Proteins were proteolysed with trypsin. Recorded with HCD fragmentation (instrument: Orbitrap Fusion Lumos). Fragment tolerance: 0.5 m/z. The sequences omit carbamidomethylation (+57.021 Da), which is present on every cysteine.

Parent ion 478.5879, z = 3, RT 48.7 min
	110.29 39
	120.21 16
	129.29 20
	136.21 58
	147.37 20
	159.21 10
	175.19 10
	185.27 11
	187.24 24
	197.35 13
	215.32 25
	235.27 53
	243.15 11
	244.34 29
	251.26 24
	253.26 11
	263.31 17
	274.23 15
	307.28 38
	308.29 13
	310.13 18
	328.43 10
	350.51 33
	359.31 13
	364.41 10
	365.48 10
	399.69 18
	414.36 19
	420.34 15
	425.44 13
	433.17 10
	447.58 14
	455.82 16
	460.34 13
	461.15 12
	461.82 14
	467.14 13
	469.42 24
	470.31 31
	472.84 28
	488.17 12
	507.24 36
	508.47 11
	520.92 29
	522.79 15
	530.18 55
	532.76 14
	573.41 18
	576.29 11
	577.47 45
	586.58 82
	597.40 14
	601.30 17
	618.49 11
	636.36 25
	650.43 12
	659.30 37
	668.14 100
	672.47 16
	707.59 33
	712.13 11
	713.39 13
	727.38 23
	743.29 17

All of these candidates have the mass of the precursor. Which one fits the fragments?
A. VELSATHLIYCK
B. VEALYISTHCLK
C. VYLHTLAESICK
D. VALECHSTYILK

C, VYLHTLAESICK. Ion matches (b and y): 6 for A, 4 for B, 14 for C and 4 for D.

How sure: 99%
Identified fragments: 147.37: y1, 307.28: y2, 420.34: y3, 507.24: y4, 636.36: y5, 707.59: y6, 530.18: y9^2+, 586.58: y10^2+, 668.14: y11^2+, 263.31: b2, 727.38: b6, 364.41: b6^2+, 235.27: a2, 472.84: precursor-H2O^3+, 110.29: imm H, 136.21: imm Y